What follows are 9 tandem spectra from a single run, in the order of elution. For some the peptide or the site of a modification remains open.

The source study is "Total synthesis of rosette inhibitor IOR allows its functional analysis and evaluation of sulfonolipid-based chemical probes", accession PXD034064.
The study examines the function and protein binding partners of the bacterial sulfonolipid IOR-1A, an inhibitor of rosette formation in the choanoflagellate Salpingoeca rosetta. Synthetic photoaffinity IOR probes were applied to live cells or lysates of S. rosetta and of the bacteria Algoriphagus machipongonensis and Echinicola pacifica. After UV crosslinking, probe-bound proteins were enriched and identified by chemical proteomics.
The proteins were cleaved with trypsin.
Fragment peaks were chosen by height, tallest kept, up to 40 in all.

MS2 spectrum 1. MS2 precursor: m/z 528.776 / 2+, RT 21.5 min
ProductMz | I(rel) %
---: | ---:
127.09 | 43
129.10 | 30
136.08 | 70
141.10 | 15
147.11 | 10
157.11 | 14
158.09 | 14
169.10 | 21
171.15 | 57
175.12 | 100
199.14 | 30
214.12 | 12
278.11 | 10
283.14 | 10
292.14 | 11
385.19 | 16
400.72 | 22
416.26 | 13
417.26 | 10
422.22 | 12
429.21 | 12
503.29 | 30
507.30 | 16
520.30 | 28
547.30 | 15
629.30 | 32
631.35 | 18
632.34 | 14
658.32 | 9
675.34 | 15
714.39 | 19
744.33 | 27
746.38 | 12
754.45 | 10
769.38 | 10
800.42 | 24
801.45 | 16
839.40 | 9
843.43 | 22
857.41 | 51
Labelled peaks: 175.12 is y1 | 417.26 is y3 | 675.34 is y5 | 746.38 is y6 | 843.43 is y7 | 422.22 is y7²⁺ | 214.12 is b2 | 157.11 is y1-H2O | 158.09 is y1-NH3 | 658.32 is y5-NH3 | 283.14 is NPA internal
Peptide: VNPAEEK[Carbamyl]AR, favoured, 80%

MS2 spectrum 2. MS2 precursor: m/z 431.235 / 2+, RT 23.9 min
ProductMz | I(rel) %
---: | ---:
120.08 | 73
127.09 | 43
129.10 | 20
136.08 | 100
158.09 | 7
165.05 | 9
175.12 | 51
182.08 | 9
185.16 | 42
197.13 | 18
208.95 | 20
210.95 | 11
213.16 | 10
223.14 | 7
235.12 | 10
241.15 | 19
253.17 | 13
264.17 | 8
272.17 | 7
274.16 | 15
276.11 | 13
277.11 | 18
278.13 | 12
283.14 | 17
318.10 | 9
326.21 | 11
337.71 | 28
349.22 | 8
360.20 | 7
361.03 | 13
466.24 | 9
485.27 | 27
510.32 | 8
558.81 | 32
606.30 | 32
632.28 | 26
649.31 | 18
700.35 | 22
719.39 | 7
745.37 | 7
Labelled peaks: 175.12 is y1 | 278.13 is y2 | 649.31 is y5 | 213.16 is b2 | 158.09 is y1-NH3 | 632.28 is y5-NH3 | 745.37 is y6-NH3 | 185.16 is a2 | 485.27 is LAK[+43.0058]E internal
Peptide: VLAK[+43.0058]ECR, outside chance, 30%; or [+43.0058]-VLAKECR, outside chance, 5%
Same sequence; the site is what is uncertain.

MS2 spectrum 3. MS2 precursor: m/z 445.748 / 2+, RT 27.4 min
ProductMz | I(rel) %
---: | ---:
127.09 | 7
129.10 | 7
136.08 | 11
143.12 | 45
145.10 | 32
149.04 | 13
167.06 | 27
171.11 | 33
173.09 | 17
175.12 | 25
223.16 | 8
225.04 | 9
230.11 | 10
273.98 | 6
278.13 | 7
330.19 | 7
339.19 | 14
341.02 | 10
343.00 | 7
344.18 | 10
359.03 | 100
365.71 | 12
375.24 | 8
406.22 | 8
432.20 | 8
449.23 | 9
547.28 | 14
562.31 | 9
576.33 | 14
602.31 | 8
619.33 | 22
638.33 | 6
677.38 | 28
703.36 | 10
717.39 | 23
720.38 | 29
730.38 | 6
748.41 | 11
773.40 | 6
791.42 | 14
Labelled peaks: 175.12 is y1 | 278.13 is y2 | 449.23 is y3 | 562.31 is y4 | 619.33 is y5 | 720.38 is y6 | 791.42 is y7 | 171.11 is b2 | 432.20 is y3-NH3 | 602.31 is y5-NH3 | 703.36 is y6-NH3 | 773.40 is y7-H2O | 143.12 is a2 | 230.11 is ATG internal
Peptide: VATGLK[+43.0058]CR, uncertain, 40%

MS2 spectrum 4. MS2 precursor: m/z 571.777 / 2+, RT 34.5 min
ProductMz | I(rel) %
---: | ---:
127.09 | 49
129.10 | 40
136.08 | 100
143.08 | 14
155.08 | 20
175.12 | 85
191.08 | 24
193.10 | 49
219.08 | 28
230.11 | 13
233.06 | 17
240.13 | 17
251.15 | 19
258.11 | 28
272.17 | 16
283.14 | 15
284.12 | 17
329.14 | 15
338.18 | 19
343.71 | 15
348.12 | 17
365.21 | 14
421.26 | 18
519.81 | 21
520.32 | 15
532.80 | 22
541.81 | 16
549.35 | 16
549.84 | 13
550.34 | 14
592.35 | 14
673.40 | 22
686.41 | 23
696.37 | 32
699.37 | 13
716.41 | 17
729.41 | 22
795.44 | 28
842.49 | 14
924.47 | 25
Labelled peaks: 175.12 is y1 | 696.37 is y6 | 795.44 is y7 | 924.47 is y8 | 219.08 is b2 | 348.12 is b3 | 155.08 is b2-CH4SO | 284.12 is b3-CH4SO | 191.08 is a2 | 136.08 is immonium Y
Peptide: M[Oxidation]AQ[Deamidated]VSTYAVR, outside chance, 30%

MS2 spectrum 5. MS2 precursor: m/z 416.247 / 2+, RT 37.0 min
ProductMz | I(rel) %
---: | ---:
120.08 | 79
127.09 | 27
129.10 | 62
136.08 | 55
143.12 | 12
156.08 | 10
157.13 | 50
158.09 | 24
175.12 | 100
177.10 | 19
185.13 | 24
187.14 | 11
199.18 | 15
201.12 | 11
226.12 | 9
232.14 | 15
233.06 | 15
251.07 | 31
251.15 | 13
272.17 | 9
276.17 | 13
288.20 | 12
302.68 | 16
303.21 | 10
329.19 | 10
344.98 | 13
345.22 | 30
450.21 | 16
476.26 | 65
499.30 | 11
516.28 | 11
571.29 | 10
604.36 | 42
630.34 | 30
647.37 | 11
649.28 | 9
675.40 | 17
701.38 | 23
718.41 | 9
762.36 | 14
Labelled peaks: 175.12 is y1 | 232.14 is y2 | 345.22 is y3 | 476.26 is y4 | 647.37 is y5 | 718.41 is y6 | 185.13 is b2 | 329.19 is b6²⁺ | 158.09 is y1-NH3 | 630.34 is y5-NH3 | 701.38 is y6-NH3 | 157.13 is a2
Peptide: LAK[Carbamyl]MIGR, favoured, 70%; or [Carbamyl]-LAKMIGR, outside chance, 15%
Same sequence; the site is what is uncertain.

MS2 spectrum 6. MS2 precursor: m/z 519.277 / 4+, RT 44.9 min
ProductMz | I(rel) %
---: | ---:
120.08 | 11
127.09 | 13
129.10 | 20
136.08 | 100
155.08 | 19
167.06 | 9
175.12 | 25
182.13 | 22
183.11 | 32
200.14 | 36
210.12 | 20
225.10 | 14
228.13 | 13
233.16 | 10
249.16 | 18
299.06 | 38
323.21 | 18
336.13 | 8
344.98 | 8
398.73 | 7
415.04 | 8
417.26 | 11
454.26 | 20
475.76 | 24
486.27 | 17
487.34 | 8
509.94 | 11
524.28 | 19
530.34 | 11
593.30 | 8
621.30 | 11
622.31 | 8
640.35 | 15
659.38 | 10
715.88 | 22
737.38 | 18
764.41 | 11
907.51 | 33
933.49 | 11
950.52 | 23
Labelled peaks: 175.12 is y1 | 417.26 is y3 | 530.34 is y4 | 659.38 is y5 | 398.73 is y6²⁺ | 950.52 is y8 | 475.76 is y8²⁺ | 737.38 is y13²⁺ | 524.28 is y14³⁺ | 228.13 is b2 | 933.49 is y8-NH3 | 210.12 is b2-H2O | 323.21 is b3-H2O | 486.27 is b4-H2O | 640.35 is b6-H2O | 200.14 is a2 | 127.09 is PG-CO internal | 155.08 is PG internal | 225.10 is SH internal | 621.30 is PGLESH internal | 136.08 is immonium Y
Peptide: QVIYPGLESHPGHEIAK[Carbamyl]R, probable, 90%

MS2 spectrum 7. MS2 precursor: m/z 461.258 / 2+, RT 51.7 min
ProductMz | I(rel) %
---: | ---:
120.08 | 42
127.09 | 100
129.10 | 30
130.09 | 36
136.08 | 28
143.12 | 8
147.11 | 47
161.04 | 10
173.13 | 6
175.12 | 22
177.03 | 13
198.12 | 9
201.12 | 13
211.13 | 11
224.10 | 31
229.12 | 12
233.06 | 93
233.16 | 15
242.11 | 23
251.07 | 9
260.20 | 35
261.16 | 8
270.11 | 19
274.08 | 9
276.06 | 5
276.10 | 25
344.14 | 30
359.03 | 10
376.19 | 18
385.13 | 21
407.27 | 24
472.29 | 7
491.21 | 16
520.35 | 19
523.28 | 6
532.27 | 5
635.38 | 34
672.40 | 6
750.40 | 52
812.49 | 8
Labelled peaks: 147.11 is y1 | 260.20 is y2 | 407.27 is y3 | 520.35 is y4 | 635.38 is y5 | 750.40 is y6 | 129.10 is y1-H2O | 130.09 is y1-NH3 | 270.11 is b2-NH3 | 385.13 is b3-NH3 | 344.14 is DDL internal | 376.19 is DLF internal | 491.21 is DDLF internal | 120.08 is immonium F
Peptide: K[Carbamyl]DDLFIK, uncertain, 55%; or [Carbamyl]-KDDLFIK, outside chance, 30%
Same sequence; the site is what is uncertain.

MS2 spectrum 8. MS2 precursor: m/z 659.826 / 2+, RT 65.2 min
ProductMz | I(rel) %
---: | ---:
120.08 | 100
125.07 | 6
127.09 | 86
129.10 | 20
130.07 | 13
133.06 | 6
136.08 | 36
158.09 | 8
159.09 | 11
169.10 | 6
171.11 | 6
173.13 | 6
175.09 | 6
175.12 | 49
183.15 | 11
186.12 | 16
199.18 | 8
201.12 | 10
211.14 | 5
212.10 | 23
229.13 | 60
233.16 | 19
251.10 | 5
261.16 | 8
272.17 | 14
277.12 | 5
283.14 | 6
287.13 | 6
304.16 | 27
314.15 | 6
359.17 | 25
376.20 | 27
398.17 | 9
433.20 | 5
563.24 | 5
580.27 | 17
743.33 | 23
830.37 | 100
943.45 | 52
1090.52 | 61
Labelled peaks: 175.12 is y1 | 304.16 is y2 | 433.20 is y3 | 580.27 is y4 | 743.33 is y5 | 830.37 is y6 | 943.45 is y7 | 1090.52 is y8 | 229.13 is b2 | 376.20 is b3 | 158.09 is y1-NH3 | 287.13 is y2-NH3 | 563.24 is y4-NH3 | 212.10 is b2-NH3 | 359.17 is b3-NH3 | 173.13 is IS-CO internal | 201.12 is IS internal | 233.16 is FI-CO internal | 251.10 is SY internal | 261.16 is FI internal | 277.12 is FE internal | 398.17 is SYF internal | 120.08 is immonium F | 136.08 is immonium Y
Peptide: GK[Carbamyl]FISYFEER, favoured, 70%; or [Carbamyl]-GKFISYFEER, outside chance, 20%
Same sequence; the site is what is uncertain.

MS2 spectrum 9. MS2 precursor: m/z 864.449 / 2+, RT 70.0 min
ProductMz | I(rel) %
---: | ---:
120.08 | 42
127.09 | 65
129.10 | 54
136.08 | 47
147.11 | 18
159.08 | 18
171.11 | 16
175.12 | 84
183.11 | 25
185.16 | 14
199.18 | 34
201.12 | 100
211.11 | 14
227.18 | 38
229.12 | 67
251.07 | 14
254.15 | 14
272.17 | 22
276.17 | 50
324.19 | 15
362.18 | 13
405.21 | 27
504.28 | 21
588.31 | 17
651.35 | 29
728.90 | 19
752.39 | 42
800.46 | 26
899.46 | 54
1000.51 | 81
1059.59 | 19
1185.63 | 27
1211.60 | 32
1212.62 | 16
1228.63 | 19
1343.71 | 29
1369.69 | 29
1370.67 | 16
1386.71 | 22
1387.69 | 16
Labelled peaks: 175.12 is y1 | 276.17 is y2 | 405.21 is y3 | 504.28 is y4 | 651.35 is y5 | 752.39 is y6 | 899.46 is y7 | 1000.51 is y8 | 1228.63 is y10 | 1386.71 is y12 | 229.12 is b2 | 1211.60 is y10-NH3 | 1369.69 is y12-NH3 | 211.11 is b2-H2O | 324.19 is b3-H2O | 201.12 is a2 | 159.08 is GT internal | 171.11 is LG internal | 120.08 is immonium F
Peptide: EVLGTGK[Carbamyl]TFTFVETR, probable, 90%